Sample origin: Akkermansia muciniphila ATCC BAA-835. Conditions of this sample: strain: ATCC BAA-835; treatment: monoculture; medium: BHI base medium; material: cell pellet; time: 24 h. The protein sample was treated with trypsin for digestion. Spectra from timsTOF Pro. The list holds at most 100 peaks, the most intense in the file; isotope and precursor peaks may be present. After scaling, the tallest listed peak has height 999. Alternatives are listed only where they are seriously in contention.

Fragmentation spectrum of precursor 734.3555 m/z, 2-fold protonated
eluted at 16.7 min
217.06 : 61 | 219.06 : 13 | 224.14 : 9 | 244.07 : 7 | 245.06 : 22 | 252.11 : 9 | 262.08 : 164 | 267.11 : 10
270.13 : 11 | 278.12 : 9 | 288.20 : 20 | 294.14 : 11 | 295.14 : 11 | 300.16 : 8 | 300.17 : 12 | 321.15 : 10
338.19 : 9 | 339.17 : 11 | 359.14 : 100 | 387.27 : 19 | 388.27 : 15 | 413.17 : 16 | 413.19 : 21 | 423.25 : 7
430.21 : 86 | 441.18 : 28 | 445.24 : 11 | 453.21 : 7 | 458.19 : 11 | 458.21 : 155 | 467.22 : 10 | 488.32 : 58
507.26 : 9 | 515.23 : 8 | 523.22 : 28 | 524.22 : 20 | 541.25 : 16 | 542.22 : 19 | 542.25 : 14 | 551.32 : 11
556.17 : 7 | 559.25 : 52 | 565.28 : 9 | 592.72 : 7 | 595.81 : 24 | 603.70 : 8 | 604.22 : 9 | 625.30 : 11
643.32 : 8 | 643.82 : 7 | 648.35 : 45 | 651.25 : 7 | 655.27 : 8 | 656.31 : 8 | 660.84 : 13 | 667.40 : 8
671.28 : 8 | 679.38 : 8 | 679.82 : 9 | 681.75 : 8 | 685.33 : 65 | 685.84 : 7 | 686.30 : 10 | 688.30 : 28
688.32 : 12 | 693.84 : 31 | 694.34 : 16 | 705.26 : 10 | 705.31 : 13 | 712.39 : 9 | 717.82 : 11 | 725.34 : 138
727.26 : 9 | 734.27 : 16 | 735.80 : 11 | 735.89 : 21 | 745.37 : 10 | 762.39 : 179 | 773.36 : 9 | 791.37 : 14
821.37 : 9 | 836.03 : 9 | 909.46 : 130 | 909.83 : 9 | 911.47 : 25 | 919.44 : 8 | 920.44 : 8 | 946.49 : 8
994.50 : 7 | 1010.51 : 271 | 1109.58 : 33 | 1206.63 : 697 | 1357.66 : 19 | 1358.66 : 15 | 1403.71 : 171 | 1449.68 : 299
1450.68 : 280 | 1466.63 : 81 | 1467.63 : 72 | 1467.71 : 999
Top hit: M[Oxidation]NPVTFNC[Carbamidomethyl]TVLR (99%)
Formula: C62H102N18O19S2; Mass error: -3.1 ppm; Share of listed intensity explained: 62%; Cleavages seen: 10 of 11; Protein match: Methylmalonyl-CoA carboxytransferase (Amuc_2034, B2UP73); Precursor neutral mass: 1466.696 Da; Residues whose order the peaks leave open: L11-R12
Fragment assignments: b2-H2O (244.07) | b2-NH3 (245.06) | b2 (262.08) | y2 (288.20) | b3-CH4SO (295.14) | b3 (359.14) | y3 (387.27) | a4 (430.21) | b4-NH3 (441.18) | internal PVTF (445.24) | b4 (458.21) | y4 (488.32) | b5-H2O (541.25) | b5-NH3 (542.22) | b5 (559.25) | y5 (648.35) | y11^2+ (660.84) | b6-H2O (688.30) | y6-NH3 (745.37) | y6 (762.39) | y7 (909.46) | y8 (1010.51) | y9 (1109.58) | y10 (1206.63) | prec (1467.71)